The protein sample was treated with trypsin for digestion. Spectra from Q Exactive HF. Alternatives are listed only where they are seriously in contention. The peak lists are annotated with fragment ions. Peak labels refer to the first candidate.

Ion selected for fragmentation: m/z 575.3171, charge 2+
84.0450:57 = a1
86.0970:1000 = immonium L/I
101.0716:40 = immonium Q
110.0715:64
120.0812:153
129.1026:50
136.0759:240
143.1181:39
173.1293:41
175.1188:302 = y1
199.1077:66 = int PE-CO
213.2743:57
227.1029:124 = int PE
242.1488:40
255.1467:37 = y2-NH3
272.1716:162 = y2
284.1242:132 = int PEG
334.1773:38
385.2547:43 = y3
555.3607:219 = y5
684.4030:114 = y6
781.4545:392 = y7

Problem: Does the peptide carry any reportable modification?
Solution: Yes - cyclisation to pyroglutamate on the N-terminus.

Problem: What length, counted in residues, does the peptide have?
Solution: 11 residues in total.

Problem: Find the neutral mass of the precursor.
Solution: Taking the proton mass 1.00728 off the m/z and then multiplying by 2 gives 1148.620 Da.

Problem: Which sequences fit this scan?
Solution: (-17.03)-QGSLPEGLIPR
Confidence: 99%
Alternative assignments: n/a

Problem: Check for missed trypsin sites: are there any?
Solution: None.

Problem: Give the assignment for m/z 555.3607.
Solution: Assignment for m/z 555.3607: y5, i.e. the last 5 residues (GLIPR), charge 1+.

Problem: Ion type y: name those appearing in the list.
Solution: y1, y2, y3, y5, y6 and y7.

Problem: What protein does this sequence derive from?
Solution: DUF3071 domain-containing protein (RSA3_13090, A0A147F5A3, Microbacterium testaceum), residues 184 to 194 (other genes whose proteins hold it: 6).